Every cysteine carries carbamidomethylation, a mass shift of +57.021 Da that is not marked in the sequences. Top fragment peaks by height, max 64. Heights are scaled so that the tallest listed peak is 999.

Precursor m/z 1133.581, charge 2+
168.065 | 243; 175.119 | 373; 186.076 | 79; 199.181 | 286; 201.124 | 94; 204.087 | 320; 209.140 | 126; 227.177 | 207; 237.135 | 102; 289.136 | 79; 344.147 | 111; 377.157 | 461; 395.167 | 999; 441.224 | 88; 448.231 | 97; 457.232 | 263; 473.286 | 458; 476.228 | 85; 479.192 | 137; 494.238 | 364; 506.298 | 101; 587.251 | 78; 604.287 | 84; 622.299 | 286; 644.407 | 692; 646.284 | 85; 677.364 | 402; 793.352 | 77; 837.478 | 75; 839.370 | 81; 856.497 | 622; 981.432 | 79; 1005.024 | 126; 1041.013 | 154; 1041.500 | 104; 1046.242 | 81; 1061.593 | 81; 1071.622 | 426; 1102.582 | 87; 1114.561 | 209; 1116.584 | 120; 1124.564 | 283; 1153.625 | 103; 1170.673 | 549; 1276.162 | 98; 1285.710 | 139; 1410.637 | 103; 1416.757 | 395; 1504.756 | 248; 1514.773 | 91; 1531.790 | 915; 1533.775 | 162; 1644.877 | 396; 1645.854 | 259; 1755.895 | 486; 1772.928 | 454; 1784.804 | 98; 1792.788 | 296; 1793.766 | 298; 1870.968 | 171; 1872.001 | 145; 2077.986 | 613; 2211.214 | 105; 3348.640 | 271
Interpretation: EQHVQIDMDVSKPDLTAALR, probability 0.99
Theoretical neutral mass: 2265.1423 Da
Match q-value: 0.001
Source protein: Vimentin (JEQ12_004197, A0A6P3EK74)
Position in protein: 251-270
Protein's organism: Ovis aries
Cleavage: one end was not made by the enzyme
Assigned peaks:
* 175.12 = y1
* 209.14 = internal HV-CO
* 237.14 = internal HV
* 377.16 = b3-H2O
* 395.17 = b3
* 476.23 = b4-H2O
* 494.24 = b4
* 604.29 = b5-H2O
* 622.30 = b5
* 644.41 = y6
* 856.50 = y8
* 981.43 = b8
* 1005.02 = y18++
* 1071.62 = y10
* 1124.56 = precursor-H2O++
* 1170.67 = y11
* 1285.71 = y12
* 1416.76 = y13
* 1514.77 = y14-NH3
* 1531.79 = y14
* 1644.88 = y15
* 1755.90 = y16-NH3
* 1772.93 = y16
* 1872.00 = y17

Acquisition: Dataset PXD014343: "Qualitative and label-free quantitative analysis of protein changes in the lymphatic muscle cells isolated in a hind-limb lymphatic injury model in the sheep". Sample species: Ovis aries. Experimental condition: material: primary lymphatic muscle cells (cultured); medium: DMEM high glucose with 10% fetal bovine serum; pooling: cells pooled from three sheep by leg of origin. Peptides were produced with trypsin as the protease. Spectra from Q Exactive.